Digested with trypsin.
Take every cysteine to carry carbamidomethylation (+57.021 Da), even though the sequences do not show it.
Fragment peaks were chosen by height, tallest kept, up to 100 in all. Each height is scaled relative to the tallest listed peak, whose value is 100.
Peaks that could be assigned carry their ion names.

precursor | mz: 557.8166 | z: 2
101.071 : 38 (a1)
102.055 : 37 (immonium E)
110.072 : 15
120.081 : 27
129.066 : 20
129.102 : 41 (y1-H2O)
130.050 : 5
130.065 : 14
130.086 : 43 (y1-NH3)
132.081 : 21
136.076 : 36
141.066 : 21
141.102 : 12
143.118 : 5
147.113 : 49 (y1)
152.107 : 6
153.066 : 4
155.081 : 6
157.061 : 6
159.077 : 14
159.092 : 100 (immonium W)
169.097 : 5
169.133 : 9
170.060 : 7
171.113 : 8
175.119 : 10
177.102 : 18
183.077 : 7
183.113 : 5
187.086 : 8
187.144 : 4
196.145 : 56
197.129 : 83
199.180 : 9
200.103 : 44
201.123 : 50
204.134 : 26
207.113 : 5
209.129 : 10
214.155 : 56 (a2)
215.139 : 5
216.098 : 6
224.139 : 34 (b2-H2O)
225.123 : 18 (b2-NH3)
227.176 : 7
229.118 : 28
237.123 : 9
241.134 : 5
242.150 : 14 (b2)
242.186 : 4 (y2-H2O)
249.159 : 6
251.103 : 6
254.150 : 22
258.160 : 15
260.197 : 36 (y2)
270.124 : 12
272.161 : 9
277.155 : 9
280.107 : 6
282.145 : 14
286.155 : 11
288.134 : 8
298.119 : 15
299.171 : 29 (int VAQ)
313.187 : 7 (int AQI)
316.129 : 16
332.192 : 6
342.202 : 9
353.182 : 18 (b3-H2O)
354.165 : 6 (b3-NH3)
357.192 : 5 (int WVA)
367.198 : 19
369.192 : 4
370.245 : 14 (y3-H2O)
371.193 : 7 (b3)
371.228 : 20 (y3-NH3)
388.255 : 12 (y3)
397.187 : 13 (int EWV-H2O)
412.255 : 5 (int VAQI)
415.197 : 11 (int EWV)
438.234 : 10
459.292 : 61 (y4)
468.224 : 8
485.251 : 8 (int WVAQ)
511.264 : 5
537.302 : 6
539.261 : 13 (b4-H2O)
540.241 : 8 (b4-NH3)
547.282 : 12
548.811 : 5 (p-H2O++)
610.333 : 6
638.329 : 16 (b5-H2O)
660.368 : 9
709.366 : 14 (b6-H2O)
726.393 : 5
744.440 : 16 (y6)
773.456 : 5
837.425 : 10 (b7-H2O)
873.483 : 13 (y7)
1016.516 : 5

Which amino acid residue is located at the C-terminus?
Residue: lysine (K).

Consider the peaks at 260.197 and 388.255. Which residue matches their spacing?
The gap is 128.058, which matches glutamine (Q), residue mass 128.059.

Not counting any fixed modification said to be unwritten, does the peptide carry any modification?
No, there is none to report.

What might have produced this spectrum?
QLEWVAQIK
P(correct): 99%

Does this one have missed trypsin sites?
No site was missed.

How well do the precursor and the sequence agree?
The calculated m/z equals 557.8164; accordingly, the error equals +0.4 ppm.

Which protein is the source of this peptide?
Ig-like domain-containing protein (A0ABK0LMD1), residues 51 to 59.